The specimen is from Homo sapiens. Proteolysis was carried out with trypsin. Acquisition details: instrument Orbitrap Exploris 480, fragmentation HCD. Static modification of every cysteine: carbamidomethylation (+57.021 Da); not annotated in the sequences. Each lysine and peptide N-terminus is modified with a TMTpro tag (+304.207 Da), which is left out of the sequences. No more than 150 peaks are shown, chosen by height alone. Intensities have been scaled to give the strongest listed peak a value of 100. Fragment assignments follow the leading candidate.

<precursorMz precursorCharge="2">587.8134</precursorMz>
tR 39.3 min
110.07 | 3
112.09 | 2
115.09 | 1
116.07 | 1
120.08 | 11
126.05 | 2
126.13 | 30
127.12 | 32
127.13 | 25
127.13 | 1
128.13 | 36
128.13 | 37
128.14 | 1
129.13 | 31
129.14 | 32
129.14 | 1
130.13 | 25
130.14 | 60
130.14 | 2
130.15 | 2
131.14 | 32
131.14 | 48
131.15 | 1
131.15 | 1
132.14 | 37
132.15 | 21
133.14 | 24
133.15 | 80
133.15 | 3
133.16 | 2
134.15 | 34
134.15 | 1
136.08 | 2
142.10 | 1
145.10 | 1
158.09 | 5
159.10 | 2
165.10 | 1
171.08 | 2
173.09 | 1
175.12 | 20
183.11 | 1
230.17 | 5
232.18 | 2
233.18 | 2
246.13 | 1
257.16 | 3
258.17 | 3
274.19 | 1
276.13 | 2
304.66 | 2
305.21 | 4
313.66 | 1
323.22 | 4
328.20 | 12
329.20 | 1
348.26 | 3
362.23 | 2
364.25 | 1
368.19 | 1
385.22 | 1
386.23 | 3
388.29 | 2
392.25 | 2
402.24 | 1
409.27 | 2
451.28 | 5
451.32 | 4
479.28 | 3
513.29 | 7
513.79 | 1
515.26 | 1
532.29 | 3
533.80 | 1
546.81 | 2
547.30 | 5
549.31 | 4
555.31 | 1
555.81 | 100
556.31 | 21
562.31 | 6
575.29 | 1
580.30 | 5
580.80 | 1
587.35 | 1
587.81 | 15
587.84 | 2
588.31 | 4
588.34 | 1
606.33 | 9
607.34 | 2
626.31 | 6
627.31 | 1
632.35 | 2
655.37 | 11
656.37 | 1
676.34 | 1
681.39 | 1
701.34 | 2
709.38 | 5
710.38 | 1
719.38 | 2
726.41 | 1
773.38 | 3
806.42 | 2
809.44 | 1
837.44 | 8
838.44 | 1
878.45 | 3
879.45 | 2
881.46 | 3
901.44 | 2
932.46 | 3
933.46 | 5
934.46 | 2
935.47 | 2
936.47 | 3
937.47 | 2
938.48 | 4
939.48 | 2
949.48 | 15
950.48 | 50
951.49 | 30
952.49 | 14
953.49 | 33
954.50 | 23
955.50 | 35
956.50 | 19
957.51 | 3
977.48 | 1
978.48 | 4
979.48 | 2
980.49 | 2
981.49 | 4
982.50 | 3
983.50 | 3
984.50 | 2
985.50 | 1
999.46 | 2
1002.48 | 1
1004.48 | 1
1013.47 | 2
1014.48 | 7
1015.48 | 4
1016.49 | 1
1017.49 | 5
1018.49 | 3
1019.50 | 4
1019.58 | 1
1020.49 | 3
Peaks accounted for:
ion	m/z
R-NH3 immonium	112.09
F immonium	120.08
reporter	126.13
reporter	127.12
reporter	127.13
reporter	127.13
reporter	128.13
reporter	128.13
reporter	128.14
reporter	129.13
reporter	129.14
reporter	129.14
reporter	130.13
reporter	130.14
reporter	130.14
reporter	130.15
reporter	131.14
reporter	131.14
reporter	131.15
reporter	131.15
reporter	132.14
reporter	132.15
reporter	133.14
reporter	133.15
reporter	133.15
reporter	133.16
reporter	134.15
reporter	134.15
y1-NH3	158.09
y1	175.12
y2-NH3	257.16
y2	274.19
whole tag	305.21
a1	364.25
y3-NH3	385.22
b1	392.25
y3	402.24
a2	451.28
b2	479.28
y4-NH3	532.29
y4	549.31
p-CH4SO^2	555.81
p-CH4SO^2 iso1	556.31
b3-CH4SO	562.31
p^2	587.81
p^2 iso1	588.31
b3	626.31
b3 iso1	627.31
y5-CH4SO	632.35
b4-CH4SO	709.38
b4-CH4SO iso1	710.38
y6-CH4SO	719.38
b4	773.38
b5-CH4SO	837.44
b5-CH4SO iso1	838.44
b5	901.44
Interpretation: SSM[Oxidation]FQVR - strong
Mods: oxidation on M3 | Calculated monoisotopic mass: 1173.6137 Da | Intensity explained: 66% | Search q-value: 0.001 | Organism: Homo sapiens | Measured neutral mass: 1173.612 Da